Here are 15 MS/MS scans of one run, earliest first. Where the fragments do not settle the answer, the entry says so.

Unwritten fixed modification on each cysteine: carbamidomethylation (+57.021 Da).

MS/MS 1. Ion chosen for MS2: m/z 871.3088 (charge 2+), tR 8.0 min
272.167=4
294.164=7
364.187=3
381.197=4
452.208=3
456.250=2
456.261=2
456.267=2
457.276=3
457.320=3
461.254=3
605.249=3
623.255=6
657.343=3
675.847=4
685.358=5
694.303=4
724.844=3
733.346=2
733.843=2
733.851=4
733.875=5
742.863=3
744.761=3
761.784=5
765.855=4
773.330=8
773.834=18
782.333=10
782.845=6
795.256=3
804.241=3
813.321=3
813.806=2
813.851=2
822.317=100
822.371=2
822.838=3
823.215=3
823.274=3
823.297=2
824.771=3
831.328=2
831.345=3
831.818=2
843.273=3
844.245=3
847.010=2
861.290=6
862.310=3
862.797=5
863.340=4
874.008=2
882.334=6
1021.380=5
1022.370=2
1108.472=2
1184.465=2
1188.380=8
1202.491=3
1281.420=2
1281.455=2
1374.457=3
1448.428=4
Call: RHS(ph)PS(ph)RS(ph)AS(ph)PSPR (leaning, 70%); or RHS(ph)PS(ph)RS(ph)ASPS(ph)PR (doubtful, 5%)
Too few site-determining ions to place the modification firmly.
Precursor neutral mass: 1740.603 Da
Marked peaks (best match): 272.167: y2; 294.164: b2; 456.261: y4; 605.249: y5-H2O; 623.255: y5; 694.303: y6; 822.317: parent-H3PO4^2; 843.273: y7-H2O; 861.290: y7; 862.310: parent-H2O^2; 862.797: parent-NH3^2; 1021.380: b8-H3PO4; 1188.380: b9-H3PO4; 1281.455: y10; 1448.428: y11

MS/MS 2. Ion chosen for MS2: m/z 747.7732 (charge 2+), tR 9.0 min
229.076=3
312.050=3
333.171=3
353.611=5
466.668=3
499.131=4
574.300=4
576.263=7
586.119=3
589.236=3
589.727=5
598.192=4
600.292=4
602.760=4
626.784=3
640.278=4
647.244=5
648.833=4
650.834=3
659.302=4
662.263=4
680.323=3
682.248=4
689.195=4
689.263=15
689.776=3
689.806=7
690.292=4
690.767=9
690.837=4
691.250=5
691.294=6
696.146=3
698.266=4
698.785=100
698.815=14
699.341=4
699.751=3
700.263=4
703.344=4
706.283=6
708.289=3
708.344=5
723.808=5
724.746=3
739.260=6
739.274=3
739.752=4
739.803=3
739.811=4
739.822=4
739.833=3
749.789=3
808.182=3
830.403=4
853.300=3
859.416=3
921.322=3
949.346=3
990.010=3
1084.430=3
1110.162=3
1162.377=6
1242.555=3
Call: DSDRYS(ph)DNEEGK (doubtful, 35%)
Precursor neutral mass: 1493.532 Da
Marked peaks: 333.171: y3; 576.263: y5; 589.236: y9^2; 691.294: y6; 698.785: parent-H3PO4^2; 706.283: b6-H3PO4; 739.260: parent-NH3^2; 1162.377: b9

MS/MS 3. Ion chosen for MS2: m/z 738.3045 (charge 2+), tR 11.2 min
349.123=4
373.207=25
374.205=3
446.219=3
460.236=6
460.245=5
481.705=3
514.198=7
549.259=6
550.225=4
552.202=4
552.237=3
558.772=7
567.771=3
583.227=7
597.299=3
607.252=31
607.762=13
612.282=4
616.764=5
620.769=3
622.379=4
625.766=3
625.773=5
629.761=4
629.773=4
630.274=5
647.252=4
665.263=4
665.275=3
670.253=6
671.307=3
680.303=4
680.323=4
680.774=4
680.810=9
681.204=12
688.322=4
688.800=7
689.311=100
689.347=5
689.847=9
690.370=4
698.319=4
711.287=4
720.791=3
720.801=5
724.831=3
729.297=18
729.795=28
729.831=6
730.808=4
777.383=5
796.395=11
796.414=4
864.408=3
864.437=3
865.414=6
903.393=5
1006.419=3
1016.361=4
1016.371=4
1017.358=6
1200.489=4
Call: FN(deam)GGHSPT(ph)HSPEK (fairly confident, 85%)
Modified residues: deamidation on N2 and phosphorylation on T8; Calculated mass: 1474.5878 Da; Backbone bonds with an ion: 6 of 12; Precursor neutral mass: 1474.594 Da; Stretches of unproven order: F1-N2, S6-T8, P11-K13
Marked peaks: 373.207: y3; 460.236: y4; 481.705: y8^2; 514.198: b5; 550.225: y9^2; 552.202: b10^2; 583.227: b6-H2O; 597.299: y5; 607.252: y11^2; 680.323: y6-H3PO4; 689.311: parent-H3PO4^2; 729.297: parent-H2O^2; 729.795: parent-NH3^2; 777.383: y7-H3PO4; 864.408: y8-H3PO4; 1016.361: b9

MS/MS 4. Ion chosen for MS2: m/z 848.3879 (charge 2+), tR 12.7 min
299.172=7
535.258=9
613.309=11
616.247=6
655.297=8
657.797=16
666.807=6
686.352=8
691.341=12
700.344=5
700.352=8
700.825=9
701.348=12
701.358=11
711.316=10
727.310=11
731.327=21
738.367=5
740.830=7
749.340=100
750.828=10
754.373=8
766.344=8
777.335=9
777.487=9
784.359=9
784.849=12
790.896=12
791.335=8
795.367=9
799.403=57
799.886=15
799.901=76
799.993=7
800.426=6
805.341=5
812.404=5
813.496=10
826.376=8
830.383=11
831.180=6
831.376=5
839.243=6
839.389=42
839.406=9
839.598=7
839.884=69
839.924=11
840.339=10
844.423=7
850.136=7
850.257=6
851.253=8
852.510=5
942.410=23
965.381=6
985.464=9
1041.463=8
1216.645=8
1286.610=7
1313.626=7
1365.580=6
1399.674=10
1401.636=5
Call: PTPSGTNVGSSGRS(ph)PSK (tentative, 55%); or PTPSGTNVGSSGRSPS(ph)K (doubtful, 5%)
Too few site-determining ions to place the modification firmly.
Precursor neutral mass: 1694.761 Da
Marked peaks (best match): 655.297: b7; 700.352: y15-H3PO4^2; 700.825: y14^2; 711.316: y6; 740.830: y15-NH3^2; 749.340: y15^2; 754.373: b8; 766.344: b16-H2O^2; 791.335: y16-NH3^2; 799.403: parent-H3PO4^2; 799.901: parent-H3PO4^2+i; 839.389: parent-H2O^2; 839.884: parent-NH3^2; 844.423: y9-H3PO4; 942.410: y9; 985.464: b11; 1041.463: y10; 1365.580: b14; 1399.674: y15-H3PO4

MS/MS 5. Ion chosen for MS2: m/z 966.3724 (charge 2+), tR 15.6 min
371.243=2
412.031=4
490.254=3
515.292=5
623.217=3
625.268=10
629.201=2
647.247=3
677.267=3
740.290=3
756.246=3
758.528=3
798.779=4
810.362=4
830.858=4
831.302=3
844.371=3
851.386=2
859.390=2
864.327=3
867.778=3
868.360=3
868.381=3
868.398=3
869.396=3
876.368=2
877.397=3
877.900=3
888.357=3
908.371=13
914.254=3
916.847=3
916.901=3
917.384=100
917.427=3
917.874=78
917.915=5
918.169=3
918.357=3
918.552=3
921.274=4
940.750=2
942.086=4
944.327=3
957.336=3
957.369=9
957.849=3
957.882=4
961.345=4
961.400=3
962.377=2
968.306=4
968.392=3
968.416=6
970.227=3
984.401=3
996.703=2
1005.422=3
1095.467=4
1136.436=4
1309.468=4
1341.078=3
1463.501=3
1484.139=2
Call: no reliable match
Precursor neutral mass: 1930.730 Da

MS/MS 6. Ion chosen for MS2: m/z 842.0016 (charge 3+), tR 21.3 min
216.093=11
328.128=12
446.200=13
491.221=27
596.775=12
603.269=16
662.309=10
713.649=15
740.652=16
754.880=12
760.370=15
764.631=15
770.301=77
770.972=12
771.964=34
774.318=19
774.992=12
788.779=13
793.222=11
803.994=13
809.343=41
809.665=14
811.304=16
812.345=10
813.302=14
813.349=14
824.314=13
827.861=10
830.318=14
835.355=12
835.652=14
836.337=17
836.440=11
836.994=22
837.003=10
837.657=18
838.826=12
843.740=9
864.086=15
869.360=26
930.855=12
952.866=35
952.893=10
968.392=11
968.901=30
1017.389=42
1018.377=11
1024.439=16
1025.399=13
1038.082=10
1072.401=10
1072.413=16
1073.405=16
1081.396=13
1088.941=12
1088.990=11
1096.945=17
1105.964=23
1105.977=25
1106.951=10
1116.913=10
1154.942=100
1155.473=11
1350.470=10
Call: SQFQESDDADEDYGRDSGPPT(ph)K (doubtful, 35%); or SQFQES(ph)DDADEDYGRDSGPPTK (doubtful, 10%); or SQFQESDDADEDYGRDS(ph)GPPTK (doubtful, 5%); or SQFQESDDADEDY(ph)GRDSGPPTK (doubtful, 5%)
Too few site-determining ions to place the modification firmly.
Precursor neutral mass: 2522.983 Da
Marked peaks (best match): 328.128: y2; 491.221: b4; 770.301: y20^3; 809.343: parent-H3PO4^3; 836.337: parent-NH3^3; 952.866: y17^2; 968.392: y18-H3PO4^2; 1017.389: y18^2; 1072.413: y19-H2O^2; 1081.396: y19^2; 1105.964: y20-H3PO4^2; 1154.942: y20^2; 1350.470: b12-NH3

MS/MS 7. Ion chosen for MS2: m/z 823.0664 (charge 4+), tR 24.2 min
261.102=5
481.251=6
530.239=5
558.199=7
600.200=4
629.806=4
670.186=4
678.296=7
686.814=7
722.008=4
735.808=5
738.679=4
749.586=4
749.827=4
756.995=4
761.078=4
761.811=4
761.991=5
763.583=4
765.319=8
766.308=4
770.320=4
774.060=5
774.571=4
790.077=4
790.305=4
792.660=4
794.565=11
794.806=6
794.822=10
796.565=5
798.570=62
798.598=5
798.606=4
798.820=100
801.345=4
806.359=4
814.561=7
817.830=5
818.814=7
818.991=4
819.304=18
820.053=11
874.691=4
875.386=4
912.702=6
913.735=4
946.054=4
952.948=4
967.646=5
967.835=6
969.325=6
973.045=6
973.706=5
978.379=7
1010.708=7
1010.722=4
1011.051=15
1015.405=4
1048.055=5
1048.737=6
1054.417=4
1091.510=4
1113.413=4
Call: no confident match
Precursor neutral mass: 3288.236 Da

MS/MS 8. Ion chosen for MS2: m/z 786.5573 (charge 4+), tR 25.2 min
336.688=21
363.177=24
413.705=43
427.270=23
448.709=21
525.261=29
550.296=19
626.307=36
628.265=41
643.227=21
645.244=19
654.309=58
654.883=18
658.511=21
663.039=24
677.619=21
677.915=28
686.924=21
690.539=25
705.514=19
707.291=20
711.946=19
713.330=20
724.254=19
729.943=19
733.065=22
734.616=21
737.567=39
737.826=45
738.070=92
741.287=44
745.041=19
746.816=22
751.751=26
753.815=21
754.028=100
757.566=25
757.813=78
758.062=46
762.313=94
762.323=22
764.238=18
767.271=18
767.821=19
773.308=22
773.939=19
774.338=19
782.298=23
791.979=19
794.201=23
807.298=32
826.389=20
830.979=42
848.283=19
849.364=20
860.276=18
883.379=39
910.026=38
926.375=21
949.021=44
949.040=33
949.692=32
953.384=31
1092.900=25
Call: VAEPGAEATS(ph)S(ph)TGEES(ph)GSEHPPAVPMHNK (doubtful, 10%); or VAEPGAEATSS(ph)TGEES(ph)GS(ph)EHPPAVPMHNK (doubtful, 5%); or VAEPGAEATSS(ph)T(ph)GEES(ph)GSEHPPAVPMHNK (doubtful, 5%); or VAEPGAEATS(ph)STGEES(ph)GS(ph)EHPPAVPMHNK (doubtful, 5%)
Too few site-determining ions to place the modification firmly.
Precursor neutral mass: 3142.200 Da
Marked peaks (best match): 525.261: b6; 626.307: y5; 628.265: y17^3; 654.309: b7; 782.298: parent-NH3^4; 826.389: b9

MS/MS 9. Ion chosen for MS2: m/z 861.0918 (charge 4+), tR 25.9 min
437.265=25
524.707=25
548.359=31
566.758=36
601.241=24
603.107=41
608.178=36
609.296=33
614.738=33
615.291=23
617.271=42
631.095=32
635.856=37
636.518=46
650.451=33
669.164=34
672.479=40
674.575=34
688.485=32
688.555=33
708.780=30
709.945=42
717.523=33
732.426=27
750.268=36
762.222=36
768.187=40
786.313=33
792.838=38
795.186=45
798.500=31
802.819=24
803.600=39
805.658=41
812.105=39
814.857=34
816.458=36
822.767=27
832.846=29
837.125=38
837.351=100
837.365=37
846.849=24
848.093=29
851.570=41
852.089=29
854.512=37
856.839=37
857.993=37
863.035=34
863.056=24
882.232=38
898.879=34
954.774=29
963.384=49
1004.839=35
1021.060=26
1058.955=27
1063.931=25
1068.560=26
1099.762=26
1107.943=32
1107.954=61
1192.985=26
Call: no peptide assigned
Precursor neutral mass: 3440.338 Da

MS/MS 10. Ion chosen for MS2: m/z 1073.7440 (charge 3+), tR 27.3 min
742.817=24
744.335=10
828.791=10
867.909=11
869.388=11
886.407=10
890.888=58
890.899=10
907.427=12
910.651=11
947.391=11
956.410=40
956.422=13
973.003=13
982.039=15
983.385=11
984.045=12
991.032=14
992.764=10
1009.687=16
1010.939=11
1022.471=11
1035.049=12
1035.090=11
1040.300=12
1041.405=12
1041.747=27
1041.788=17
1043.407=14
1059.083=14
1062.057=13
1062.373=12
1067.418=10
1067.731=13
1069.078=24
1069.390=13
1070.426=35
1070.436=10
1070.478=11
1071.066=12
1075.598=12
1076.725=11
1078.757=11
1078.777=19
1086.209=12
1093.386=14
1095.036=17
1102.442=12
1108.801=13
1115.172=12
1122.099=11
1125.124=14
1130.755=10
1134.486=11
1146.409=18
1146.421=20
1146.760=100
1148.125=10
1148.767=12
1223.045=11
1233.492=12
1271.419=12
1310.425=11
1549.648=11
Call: unidentified
Precursor neutral mass: 3218.210 Da

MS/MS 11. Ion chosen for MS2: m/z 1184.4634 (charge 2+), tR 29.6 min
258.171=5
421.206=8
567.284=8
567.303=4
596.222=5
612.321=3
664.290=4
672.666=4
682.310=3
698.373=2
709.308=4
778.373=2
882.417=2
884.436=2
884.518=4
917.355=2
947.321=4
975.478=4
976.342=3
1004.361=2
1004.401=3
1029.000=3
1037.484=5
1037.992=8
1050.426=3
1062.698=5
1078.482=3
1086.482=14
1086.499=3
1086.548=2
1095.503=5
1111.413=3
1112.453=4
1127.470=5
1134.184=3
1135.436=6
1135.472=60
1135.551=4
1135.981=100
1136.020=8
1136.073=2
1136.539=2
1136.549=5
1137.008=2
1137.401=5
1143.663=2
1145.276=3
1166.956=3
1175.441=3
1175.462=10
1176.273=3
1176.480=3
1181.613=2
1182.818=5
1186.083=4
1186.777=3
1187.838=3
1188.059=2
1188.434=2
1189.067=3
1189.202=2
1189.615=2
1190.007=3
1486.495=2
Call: RTGS(ph)NIS(ph)GASS(ph)DISLDEQYK (doubtful, 25%); or RT(ph)GSNIS(ph)GASS(ph)DISLDEQYK (doubtful, 15%); or RTGS(ph)NIS(ph)GAS(ph)SDISLDEQYK (doubtful, 10%); or RTGS(ph)NISGAS(ph)S(ph)DISLDEQYK (doubtful, 5%)
Too few site-determining ions to place the modification firmly.
Precursor neutral mass: 2366.912 Da
Marked peaks (best match): 421.206: y3-NH3; 567.284: y4; 596.222: b5; 664.290: y5-H2O; 682.310: y5; 709.308: b6; 778.373: y6-NH3; 882.417: y7; 1004.361: b9; 1111.413: b19^2; 1135.472: parent-H3PO4^2; 1135.981: parent-H3PO4^2+i; 1175.462: parent-H2O^2; 1486.495: b13

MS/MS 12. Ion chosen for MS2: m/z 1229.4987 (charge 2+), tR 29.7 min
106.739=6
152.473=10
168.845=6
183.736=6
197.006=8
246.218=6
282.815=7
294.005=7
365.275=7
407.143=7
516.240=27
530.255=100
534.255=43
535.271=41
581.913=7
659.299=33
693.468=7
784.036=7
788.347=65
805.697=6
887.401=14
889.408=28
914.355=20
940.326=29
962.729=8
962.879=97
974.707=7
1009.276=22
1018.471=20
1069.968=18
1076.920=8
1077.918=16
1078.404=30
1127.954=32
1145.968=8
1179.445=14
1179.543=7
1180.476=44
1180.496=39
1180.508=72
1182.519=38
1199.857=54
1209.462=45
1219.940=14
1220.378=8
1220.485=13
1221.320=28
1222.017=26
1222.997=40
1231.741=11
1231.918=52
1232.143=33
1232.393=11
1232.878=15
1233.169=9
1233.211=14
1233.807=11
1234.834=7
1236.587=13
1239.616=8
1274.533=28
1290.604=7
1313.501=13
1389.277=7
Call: GFVTEPQEES(ph)EEEVEEPEER (fairly confident, 90%)
Modified residues: phosphorylation on S10; Calculated mass: 2456.9745 Da; Backbone bonds with an ion: 9 of 19; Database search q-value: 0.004; Precursor neutral mass: 2456.983 Da; Stretches of unproven order: G1-V3, T4-E5, Q7-S10, P17-R20
Marked peaks: 516.240: b5-H2O; 530.255: y4; 534.255: b5; 659.299: y5; 788.347: y6; 887.401: y7; 914.355: y14^2; 962.879: y15^2; 1077.918: y17^2; 1180.508: parent-H3PO4^2; 1220.485: parent-H2O^2; 1274.533: y10; 1313.501: b11

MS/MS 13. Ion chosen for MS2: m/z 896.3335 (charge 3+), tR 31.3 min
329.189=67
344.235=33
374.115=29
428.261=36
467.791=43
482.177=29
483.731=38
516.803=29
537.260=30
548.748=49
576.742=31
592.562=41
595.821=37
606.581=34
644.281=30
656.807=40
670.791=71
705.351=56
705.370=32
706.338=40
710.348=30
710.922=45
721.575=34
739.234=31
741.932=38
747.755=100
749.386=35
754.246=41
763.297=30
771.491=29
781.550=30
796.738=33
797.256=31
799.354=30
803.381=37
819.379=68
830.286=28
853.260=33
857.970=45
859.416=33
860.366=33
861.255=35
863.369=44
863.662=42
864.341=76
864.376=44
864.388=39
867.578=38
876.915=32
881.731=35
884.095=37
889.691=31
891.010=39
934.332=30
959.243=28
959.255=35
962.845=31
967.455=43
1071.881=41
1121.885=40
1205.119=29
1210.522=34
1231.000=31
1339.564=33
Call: KLS(ph)S(ph)S(ph)SEPYEEDEFNDDQSIK (doubtful, 20%); or KLSS(ph)S(ph)S(ph)EPYEEDEFNDDQSIK (doubtful, 20%); or KLS(ph)S(ph)SS(ph)EPYEEDEFNDDQSIK (doubtful, 15%); or KLS(ph)SS(ph)S(ph)EPYEEDEFNDDQSIK (doubtful, 15%)
Too few site-determining ions to place the modification firmly.
Precursor neutral mass: 2685.979 Da
Marked peaks (best match): 483.731: y8^2; 705.351: y6; 739.234: b11^2; 747.755: b12-H3PO4^2; 796.738: b12^2; 819.379: y7; 861.255: b13^2; 863.662: parent-H3PO4^3; 959.255: b7; 1121.885: b18-H3PO4^2; 1210.522: y10; 1339.564: y11

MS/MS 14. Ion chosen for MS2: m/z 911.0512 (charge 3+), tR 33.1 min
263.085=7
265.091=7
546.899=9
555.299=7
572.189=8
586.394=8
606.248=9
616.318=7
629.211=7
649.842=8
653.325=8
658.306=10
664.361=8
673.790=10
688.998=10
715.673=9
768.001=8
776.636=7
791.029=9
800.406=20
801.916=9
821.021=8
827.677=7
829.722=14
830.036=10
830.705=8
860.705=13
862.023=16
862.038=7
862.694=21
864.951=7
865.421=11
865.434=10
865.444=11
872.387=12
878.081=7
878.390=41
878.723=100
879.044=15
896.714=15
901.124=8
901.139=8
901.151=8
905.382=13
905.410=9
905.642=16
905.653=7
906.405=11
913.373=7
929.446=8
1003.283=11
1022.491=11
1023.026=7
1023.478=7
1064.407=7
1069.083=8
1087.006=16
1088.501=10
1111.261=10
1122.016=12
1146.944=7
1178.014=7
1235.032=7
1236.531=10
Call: CGSGPVHISGQHLVAVEEDAES(ph)EDE (tentative, 60%)
Precursor neutral mass: 2730.132 Da
Marked peaks: 263.085: y2; 800.406: b16^2; 878.390: parent-H3PO4^3; 878.723: parent-H3PO4^3+i; 905.382: parent-NH3^3; 913.373: y17-H3PO4^2; 929.446: b18^2; 1003.283: y8; 1022.491: b20^2; 1087.006: b21^2; 1235.032: b23^2

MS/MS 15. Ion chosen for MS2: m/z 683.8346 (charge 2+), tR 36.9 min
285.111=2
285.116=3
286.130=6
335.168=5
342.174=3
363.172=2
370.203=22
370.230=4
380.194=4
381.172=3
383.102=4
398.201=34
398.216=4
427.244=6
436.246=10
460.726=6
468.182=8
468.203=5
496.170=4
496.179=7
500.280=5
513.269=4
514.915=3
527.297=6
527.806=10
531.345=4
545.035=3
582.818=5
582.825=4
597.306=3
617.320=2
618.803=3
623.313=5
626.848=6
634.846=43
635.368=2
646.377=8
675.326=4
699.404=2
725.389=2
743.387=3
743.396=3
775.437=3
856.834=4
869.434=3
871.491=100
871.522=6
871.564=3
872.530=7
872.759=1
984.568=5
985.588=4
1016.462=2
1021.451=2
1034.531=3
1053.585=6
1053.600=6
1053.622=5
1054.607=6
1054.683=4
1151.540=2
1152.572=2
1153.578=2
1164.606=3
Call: SQS(ph)LPGADSLLAK (tentative, 45%); or S(ph)QSLPGADSLLAK (doubtful, 10%)
Too few site-determining ions to place the modification firmly.
Precursor neutral mass: 1365.655 Da
Marked peaks (best match): 285.116: b3-H3PO4; 383.102: b3; 398.201: b4-H3PO4; 427.244: y9-H2O^2; 436.246: y9^2; 468.182: a4; 496.179: b4; 527.297: y11-H3PO4^2; 531.345: y5; 623.313: b7-H3PO4; 634.846: parent-H3PO4^2; 646.377: y6; 675.326: parent-NH3^2; 699.404: y7-H2O; 871.491: y9; 984.568: y10; 1053.600: y11-H3PO4; 1054.607: y11-H3PO4+i

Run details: The sample was obtained from Homo sapiens. Experimental condition: strain: HEK293T; material: cell lysate; extract: TiO2 phosphopeptide enrichment; genotype: GFP only (control). enzyme=trypsin.